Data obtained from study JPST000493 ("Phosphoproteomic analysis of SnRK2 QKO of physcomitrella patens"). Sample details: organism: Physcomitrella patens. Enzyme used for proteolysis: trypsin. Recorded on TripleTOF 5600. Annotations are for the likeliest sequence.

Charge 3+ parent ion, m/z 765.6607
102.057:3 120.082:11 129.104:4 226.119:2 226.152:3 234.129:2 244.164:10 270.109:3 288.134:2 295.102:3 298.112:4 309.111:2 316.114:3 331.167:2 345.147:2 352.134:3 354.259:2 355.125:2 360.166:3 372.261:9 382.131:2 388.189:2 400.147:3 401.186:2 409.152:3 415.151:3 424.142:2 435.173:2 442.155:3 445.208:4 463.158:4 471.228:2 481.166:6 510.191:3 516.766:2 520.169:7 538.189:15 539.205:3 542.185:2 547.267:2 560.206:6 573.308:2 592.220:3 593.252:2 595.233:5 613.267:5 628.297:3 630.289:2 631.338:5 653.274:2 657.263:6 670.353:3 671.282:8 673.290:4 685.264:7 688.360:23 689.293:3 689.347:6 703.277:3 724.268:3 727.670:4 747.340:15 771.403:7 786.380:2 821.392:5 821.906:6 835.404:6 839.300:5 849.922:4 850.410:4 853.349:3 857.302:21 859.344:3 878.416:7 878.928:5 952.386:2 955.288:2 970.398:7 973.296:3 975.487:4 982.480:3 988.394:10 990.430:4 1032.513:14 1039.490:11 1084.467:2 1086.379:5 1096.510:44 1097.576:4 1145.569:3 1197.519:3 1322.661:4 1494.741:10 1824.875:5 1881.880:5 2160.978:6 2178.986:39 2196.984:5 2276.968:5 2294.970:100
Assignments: 244.16 y2 | 372.26 y3 | 631.34 y6 | 688.36 y7 | 835.40 y8 | 982.48 y9 | 1039.49 y10 | 1096.51 y11 | 1322.66 y13 | 1494.74 y15 | 821.39 y16²⁺ | 849.92 y17²⁺ | 878.42 y18²⁺ | 990.43 y20²⁺ | 316.11 b3 | 973.30 b10 | 1086.38 b11 | 670.35 y7-H2O | 771.40 y8-CH4SO | 975.49 y10-CH4SO | 1032.51 y11-CH4SO | 1824.88 y19-H3PO4 | 1881.88 y20-H3PO4 | 355.13 b4-H2O | 442.16 b5-H3PO4 | 703.28 b8-H3PO4 | 955.29 b10-H2O | 988.39 b11-H3PO4 | 2294.97 p | 352.13 int(GFM(+15.99)) | 409.15 int(GGFM(+15.99)) | 120.08 imm. F
Match: EGEGS(+79.97)GGFGDLIGGFM(+15.99)GGSDKPK
Posterior probability: 0.99
Chemical formula: C94H144N25O38PS | Intensity explained: 51% | Bond coverage: 15 of 22 | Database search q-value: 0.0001 | Observed mass: 2293.960 Da | Stretches of unproven order: E1-E3, G4-S5, G9-D10, G18-D20, P22-K23